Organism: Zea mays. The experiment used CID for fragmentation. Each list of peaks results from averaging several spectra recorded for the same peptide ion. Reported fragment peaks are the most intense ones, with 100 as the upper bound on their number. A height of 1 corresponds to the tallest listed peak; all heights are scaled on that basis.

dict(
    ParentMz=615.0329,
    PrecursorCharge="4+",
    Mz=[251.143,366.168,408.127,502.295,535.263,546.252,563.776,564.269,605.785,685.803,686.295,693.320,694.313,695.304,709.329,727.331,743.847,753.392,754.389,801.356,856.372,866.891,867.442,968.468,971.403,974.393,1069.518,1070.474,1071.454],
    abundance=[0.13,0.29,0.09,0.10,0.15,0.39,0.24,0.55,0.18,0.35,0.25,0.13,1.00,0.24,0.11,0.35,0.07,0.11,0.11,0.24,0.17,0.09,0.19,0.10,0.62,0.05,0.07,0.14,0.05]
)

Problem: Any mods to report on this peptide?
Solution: Yes, this peptide carries carbamidomethylation on C10.

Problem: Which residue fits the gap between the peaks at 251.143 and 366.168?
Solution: The gap equals 115.025 and corresponds to aspartate (D), which has a residue mass of 115.027.

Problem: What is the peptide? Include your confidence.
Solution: IHDPTYEDVC(cam)TGTTNHNEVVR (prob. 0.99)

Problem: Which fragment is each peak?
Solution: b_2 at 251.143, b_3 at 366.168, y_4 at 502.295, y_9++ at 535.263, b_5-H2O at 546.252, y_10++ at 563.776, b_5 at 564.269, y_11-NH3++ at 605.785, y_12++ at 694.313, b_6-H2O at 709.329, b_6 at 727.331, y_13++ at 743.847, y_6 at 753.392, y_14++ at 801.356, b_7 at 856.372, y_7 at 867.442, y_8 at 968.468, b_8 at 971.403, y_9 at 1069.518, b_9 at 1070.474

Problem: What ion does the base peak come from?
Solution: Ion: y_12++. m/z: 694.313. Corresponds to the last 12 residues (CTGTTNHNEVVR), charge 2+.